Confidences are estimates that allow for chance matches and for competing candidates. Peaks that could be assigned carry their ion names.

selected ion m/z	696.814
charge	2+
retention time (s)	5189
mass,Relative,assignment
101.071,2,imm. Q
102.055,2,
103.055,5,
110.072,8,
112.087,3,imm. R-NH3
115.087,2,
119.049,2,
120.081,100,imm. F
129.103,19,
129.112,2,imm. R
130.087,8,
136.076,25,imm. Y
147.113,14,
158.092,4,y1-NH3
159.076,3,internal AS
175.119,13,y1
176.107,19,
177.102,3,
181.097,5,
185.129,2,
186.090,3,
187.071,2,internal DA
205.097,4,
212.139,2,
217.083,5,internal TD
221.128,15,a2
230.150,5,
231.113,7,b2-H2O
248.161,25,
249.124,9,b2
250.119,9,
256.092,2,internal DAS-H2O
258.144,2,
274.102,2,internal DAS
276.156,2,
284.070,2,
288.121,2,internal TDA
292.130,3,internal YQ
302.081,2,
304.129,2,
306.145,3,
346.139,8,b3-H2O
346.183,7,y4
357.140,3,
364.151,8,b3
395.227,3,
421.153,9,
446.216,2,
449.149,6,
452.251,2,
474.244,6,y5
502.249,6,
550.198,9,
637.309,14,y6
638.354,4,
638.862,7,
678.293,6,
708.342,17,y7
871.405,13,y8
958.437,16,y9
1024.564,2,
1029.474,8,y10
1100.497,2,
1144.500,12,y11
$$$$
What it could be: {"FTDASYAYQGGGR": 0.99}
PTMs: none; Explained intensity: 60%; Species: Bordetella bronchiseptica; Measured neutral mass: 1391.613 Da; Stretches of unproven order: F1-T2

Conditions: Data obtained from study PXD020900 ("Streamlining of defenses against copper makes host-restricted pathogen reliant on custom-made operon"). The sample was taken from Bordetella bronchiseptica. Experimental condition: material: cells; medium: Stainer-Scholte medium. Digest: trypsin. The spectra were recorded on Q Exactive.